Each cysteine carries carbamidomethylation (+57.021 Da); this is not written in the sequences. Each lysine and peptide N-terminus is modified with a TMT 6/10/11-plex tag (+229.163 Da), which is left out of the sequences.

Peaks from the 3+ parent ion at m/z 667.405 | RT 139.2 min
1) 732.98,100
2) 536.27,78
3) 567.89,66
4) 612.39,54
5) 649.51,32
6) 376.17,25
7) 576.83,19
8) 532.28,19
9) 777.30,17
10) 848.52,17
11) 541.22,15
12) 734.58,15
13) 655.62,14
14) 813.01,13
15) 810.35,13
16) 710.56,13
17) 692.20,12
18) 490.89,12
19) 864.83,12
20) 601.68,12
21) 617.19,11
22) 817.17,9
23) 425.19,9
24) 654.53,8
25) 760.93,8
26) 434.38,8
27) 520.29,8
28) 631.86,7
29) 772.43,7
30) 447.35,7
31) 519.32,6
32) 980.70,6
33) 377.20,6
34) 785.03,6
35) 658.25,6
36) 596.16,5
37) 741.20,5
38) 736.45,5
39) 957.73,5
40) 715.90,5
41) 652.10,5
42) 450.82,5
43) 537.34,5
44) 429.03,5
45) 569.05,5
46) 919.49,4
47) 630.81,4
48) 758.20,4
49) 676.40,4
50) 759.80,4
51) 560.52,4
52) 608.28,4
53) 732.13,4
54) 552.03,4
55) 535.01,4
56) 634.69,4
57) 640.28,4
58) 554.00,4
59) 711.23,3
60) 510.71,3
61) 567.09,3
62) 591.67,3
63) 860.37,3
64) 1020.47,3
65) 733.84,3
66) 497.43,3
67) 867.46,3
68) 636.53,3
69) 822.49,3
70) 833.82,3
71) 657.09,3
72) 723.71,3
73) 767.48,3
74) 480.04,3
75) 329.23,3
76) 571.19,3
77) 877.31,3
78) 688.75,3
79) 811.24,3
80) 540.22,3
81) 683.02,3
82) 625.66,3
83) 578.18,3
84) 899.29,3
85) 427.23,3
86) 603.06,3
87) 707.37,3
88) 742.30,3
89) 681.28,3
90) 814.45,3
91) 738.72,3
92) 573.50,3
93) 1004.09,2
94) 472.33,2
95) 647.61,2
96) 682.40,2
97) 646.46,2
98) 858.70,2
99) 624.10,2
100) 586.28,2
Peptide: VPAVGTLLTAAQLCK [0.99]
Calculated mass: 1999.1906 Da
Explained intensity: 50%
Cleavages seen: 10 of 14
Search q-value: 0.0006
Source protein: Narbonolide/10-deoxymethynolide synthase PikA1 (PAPYR_8948, A0ABQ8U9J5)
Organism: Paratrimastix pyriformis
Precursor neutral mass: 1999.193 Da
Residues whose order the peaks leave open: P2-A3, V4-L7
Peaks accounted for: b1 at 329.23, y1 at 376.17, y1 13C at 377.20, b7-H2O²⁺ or y5²⁺ at 425.19, b8²⁺ at 490.89, b3 at 497.43, b9-H2O²⁺ at 532.28, y2 at 536.27, y2 13C at 537.34, b9²⁺ at 541.22, b10²⁺ at 576.83, b11²⁺ at 612.39, y3 at 649.51, b13²⁺ at 732.98, y4 at 777.30, b14²⁺ at 813.01, y5 at 848.52, b7 at 867.46, y6 at 919.49, b8 at 980.70, y7 at 1020.47

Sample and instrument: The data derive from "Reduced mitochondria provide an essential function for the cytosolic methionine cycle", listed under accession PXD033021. Sampled organism(s): Paratrimastix pyriformis. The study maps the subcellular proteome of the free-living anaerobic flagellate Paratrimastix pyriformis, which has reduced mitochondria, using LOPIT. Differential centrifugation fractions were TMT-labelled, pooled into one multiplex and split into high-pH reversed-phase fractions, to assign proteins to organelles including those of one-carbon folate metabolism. Recorded for this sample: material: cells; tmt channels: differential centrifugation subcellular fractions (LOPIT). Protease for the digest: trypsin. Acquisition details: instrument Orbitrap Fusion, fragmentation CID. Fragment masses are of low resolution, good to about 0.5 m/z.